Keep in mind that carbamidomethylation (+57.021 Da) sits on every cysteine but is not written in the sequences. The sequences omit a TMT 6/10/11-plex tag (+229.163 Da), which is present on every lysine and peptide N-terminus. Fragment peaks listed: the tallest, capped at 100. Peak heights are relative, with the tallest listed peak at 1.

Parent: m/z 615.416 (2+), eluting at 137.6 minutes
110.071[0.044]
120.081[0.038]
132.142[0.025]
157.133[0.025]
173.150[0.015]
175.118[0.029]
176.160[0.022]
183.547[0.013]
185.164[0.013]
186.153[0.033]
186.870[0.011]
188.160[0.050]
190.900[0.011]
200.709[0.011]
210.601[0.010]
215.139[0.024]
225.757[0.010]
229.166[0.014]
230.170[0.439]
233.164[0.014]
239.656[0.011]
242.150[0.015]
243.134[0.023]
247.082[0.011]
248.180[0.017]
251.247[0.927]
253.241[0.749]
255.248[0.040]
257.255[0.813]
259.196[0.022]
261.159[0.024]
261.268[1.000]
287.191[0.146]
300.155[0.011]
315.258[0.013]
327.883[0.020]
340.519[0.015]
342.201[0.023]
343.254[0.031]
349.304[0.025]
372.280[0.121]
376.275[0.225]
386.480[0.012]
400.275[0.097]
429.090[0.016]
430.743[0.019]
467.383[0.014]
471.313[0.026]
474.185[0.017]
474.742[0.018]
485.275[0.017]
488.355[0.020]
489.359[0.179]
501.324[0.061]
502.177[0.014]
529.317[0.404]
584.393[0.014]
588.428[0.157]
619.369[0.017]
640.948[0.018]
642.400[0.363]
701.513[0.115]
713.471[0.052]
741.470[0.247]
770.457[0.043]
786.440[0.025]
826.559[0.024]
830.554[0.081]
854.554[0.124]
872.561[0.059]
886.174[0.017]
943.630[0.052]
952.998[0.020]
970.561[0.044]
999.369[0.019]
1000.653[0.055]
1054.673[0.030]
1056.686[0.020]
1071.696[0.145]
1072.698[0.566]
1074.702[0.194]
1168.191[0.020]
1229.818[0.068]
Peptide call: GIEIVLK
Certainty: probable, 95%
Other candidates: -
Modified residues: only the fixed ones | Elemental formula: C52[13C]8H106N10[15N]2O14 | Theoretical neutral mass: 1228.8161 Da | Share of listed intensity explained: 35% | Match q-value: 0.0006 | Measured neutral mass: 1228.817 Da | Residues the ladder does not order: none
Annotated peaks:
376.275 → y1+
489.359 → y2+
588.428 → y3+
701.513 → y4+
830.554 → y5+
943.630 → y6+
287.191 → b1+
400.275 → b2+
529.317 → b3+
642.400 → b4+
741.470 → b5+
854.554 → b6+
259.196 → a1+
372.280 → a2+
501.324 → a3+
713.471 → a5+
826.559 → a6+
1229.818 → parent+
342.201 → internal-EIV
230.170 → whole tag

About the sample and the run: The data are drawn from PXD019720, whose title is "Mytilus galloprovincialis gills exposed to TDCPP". Species sampled: Mytilus galloprovincialis. The sample: run type: fraction series; material: gills; mixed conditions: control, solvent control (acetone) and TDCPP 10 µg/L at 7 and 28 days; extract: high pH reversed-phase peptide fraction; fraction: fraction 6. Enzyme: trypsin. Analysis was carried out on LTQ Orbitrap Elite.